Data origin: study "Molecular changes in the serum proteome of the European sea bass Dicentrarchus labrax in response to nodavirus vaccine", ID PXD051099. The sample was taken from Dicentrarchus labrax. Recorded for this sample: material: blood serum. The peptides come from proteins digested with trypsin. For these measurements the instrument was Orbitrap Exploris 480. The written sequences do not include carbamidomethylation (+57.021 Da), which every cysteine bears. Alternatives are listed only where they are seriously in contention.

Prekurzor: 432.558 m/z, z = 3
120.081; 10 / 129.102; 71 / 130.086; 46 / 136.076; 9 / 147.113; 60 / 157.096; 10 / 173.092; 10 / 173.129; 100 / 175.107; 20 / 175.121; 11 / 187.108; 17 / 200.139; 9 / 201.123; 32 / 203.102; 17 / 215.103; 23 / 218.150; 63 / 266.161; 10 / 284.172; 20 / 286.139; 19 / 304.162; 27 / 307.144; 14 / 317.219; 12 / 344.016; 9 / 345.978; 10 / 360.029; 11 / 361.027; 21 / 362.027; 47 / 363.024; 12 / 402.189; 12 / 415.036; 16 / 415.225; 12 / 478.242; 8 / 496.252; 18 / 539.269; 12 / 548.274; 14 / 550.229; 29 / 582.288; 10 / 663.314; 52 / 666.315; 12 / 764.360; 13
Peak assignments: 147.113 -> y1 +K; 284.172 -> y2 +H; 496.252 -> y4 +PD; 548.274 -> y9++; 201.123 -> b2 +SL; 129.102 -> y1-H2O; 130.086 -> y1-NH3; 266.161 -> y2-H2O; 478.242 -> y4-H2O; 539.269 -> y9-H2O++; 173.129 -> a2
Ranked matches:
* SLEVQKDPDHK | probable
Molecular formula: C55H90N16O20 | Monoisotopic mass: 1294.6517 Da | Share of listed intensity explained: 42% | Bond coverage: 4 of 10 | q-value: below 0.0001 | Protein match: Ciliary neurotrophic factor receptor (cntfr, A0A8P4KNS6) | Protein positions: 190-200 | Residues whose order the peaks leave open: S1-L2, E3-D7, P8-D9